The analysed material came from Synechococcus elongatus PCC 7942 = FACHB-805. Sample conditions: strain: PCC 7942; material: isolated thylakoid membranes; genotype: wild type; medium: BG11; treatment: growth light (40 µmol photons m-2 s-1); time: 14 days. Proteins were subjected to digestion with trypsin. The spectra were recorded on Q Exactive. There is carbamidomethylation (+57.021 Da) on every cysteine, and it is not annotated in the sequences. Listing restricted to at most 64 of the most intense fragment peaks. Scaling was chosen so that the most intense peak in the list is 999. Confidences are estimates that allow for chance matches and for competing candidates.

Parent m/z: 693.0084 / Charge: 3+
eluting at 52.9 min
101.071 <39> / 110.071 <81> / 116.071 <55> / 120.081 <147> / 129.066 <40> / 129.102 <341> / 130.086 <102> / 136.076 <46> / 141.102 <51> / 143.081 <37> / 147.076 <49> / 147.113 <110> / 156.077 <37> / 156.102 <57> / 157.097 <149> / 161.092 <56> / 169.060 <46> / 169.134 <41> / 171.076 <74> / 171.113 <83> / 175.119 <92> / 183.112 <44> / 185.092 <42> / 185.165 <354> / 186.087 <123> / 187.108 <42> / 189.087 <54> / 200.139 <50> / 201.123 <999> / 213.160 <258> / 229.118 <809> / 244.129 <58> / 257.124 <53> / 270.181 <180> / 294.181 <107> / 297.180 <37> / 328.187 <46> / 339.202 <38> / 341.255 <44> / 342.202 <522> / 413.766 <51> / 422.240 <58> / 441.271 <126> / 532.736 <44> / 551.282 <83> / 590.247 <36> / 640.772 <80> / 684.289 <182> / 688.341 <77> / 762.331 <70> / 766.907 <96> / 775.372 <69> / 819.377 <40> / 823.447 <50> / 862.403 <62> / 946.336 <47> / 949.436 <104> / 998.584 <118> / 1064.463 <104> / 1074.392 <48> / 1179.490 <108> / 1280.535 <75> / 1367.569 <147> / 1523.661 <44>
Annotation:
147.113 y1
294.181 y2
422.240 y3
551.282 y4
688.341 y5
775.372 y6
862.403 y7
949.436 y8
1064.463 y9
532.736 y9++
1179.490 y10
590.247 y10++
1280.535 y11
640.772 y11++
1367.569 y12
684.289 y12++
1523.661 y14
762.331 y14++
229.118 b2
342.202 b3
441.271 b4
129.102 y1-H2O
130.086 y1-NH3
201.123 a2
157.097 int GV
161.092 int ST-CO
171.076 int ST-H2O
171.113 int LG
185.165 int IV-CO
187.108 int VS
189.087 int ST
213.160 int IV
244.129 int GVS
270.181 int VLG
101.071 Imm-Q
110.071 Imm-H
120.081 Imm-F
Ranking:
  DIIVLGVSTDDSSSHEQFK: 99%
Formula: C89H141N23O34 | Precursor mass error: +1.1 ppm | Bond coverage: 16 of 18 | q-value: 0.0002 | Species: Synechococcus elongatus